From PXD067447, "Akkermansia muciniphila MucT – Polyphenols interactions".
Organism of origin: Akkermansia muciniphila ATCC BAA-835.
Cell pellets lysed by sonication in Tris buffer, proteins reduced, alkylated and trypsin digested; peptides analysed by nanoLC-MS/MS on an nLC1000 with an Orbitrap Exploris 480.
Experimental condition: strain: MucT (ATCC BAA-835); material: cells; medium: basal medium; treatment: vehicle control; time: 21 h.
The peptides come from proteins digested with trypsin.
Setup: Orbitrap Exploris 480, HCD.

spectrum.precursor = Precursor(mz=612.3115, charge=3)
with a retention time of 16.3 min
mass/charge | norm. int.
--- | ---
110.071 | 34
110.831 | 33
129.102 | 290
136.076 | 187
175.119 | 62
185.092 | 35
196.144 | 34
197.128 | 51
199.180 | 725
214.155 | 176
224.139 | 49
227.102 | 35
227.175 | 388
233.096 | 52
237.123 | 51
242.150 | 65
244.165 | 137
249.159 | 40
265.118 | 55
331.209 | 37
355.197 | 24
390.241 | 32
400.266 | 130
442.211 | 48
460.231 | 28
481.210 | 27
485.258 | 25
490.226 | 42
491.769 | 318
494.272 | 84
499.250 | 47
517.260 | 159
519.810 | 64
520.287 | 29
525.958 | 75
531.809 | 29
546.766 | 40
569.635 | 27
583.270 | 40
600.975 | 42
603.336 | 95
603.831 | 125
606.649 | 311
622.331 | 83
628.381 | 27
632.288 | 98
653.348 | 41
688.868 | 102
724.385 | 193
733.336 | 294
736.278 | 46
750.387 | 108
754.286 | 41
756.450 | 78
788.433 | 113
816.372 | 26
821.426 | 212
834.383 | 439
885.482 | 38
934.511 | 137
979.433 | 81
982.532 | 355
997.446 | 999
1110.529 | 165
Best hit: none found
Precursor neutral mass: 1833.913 Da